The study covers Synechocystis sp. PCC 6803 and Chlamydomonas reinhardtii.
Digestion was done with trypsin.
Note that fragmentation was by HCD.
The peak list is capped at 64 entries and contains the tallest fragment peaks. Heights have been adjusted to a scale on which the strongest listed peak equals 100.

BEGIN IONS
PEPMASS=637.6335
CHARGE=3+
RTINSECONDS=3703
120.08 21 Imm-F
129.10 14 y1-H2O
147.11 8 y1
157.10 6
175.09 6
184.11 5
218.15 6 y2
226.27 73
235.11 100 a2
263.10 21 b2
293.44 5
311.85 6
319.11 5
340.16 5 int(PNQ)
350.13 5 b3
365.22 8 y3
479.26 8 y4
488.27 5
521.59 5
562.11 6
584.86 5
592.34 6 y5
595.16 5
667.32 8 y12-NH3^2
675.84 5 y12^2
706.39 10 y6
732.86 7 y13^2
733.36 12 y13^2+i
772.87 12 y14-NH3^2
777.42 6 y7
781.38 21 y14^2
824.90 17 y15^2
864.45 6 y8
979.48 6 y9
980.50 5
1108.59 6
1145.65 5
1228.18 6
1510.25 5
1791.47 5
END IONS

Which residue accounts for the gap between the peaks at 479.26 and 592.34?
They sit 113.08 apart, and that matches leucine or isoleucine (L/I) (residue mass 113.08).

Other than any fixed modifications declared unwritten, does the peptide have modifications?
No, there is none to report.

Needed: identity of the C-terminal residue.
Lysine [K].

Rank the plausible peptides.
1) DFSPNQDKDSANLNFAK | almost certain

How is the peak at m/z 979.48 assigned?
Ion y9 is the peak at m/z 979.48: the last 9 residues (DSANLNFAK), charge 1+.